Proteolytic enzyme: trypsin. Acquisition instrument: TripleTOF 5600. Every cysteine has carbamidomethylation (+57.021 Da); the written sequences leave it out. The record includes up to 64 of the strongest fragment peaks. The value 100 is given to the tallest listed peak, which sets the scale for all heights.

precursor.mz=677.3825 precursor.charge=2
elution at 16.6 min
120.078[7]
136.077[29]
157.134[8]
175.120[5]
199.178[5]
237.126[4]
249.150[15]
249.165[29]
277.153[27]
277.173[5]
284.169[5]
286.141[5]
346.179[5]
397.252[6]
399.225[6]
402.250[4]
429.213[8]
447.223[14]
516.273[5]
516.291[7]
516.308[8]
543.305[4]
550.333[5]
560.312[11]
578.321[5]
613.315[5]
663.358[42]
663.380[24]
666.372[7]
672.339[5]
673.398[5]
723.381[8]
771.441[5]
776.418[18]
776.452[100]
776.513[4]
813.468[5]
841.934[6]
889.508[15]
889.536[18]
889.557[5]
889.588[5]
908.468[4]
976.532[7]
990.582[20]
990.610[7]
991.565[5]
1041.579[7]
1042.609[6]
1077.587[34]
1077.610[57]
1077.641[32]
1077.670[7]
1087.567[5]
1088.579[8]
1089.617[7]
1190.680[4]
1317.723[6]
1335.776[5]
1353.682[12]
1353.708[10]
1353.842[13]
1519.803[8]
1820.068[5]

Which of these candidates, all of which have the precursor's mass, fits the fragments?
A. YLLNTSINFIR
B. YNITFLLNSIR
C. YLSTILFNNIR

(C)
b and y ions with a match: 4 for A, 2 for B and 11 for C.

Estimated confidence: 0.99
Assigned peaks:
m/z 120.078: imm F
m/z 136.077: imm Y
m/z 175.120: y1
m/z 249.165: a2
m/z 277.153: b2
m/z 346.179: b3-H2O
m/z 402.250: y3
m/z 447.223: b4-H2O
m/z 516.291: y4
m/z 560.312: b5-H2O
m/z 578.321: b5
m/z 663.358: y5
m/z 673.398: b6-H2O
m/z 776.452: y6
m/z 889.536: y7
m/z 990.582: y8
m/z 1077.610: y9
m/z 1190.680: y10